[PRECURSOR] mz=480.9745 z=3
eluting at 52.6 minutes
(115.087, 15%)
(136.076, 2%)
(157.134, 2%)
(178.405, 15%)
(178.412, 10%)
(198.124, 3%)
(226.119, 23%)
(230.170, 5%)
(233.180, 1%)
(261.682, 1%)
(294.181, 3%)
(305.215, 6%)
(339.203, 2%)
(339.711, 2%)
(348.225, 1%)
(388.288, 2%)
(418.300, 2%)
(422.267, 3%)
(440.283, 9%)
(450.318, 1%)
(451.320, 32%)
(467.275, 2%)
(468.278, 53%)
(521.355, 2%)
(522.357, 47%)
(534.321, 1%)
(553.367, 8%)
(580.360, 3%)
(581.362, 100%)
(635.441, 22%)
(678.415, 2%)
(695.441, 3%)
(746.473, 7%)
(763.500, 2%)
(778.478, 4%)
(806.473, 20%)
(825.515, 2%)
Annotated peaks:
581.362 b(2)
468.278 b(1)
522.357 y(2)
451.320 y(1)
226.119 int PQ
635.441 y(3)
806.473 b(4)
440.283 a(1)
553.367 a(2)
746.473 y(4)-NH3
305.215 tag ion
778.478 a(4)
198.124 int PQ-CO
422.267 y(5)-NH3^2+
763.500 y(4)
136.076 Imm-Y
339.203 int LPQ
678.415 b(3)
261.682 y(2)^2+
Peptide candidates:
* [TMTpro]-YLPQLAK[TMTpro] (confidence 0.80)
* [TMTpro]-YIPQLAK[TMTpro] (confidence 0.20)
These differ only by I and L, which have the same mass.
Neutral mass: 1439.902 Da

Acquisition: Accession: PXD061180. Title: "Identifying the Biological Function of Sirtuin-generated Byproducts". The sample was prepared from Homo sapiens. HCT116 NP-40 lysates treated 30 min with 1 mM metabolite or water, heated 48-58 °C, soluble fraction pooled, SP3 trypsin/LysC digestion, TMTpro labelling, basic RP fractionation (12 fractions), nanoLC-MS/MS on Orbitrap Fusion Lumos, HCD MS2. Sample conditions: strain: HCT116; material: cell lysate; extract: soluble fraction after 48-58 °C heat gradient; multiplexed treatments: water control, O-acetyl-ADP-ribose, ADP-ribose, nicotinamide, NAD, AMP (1 mM each). Proteolytic enzyme: trypsin. Instrument: Orbitrap Fusion Lumos; fragmentation: HCD.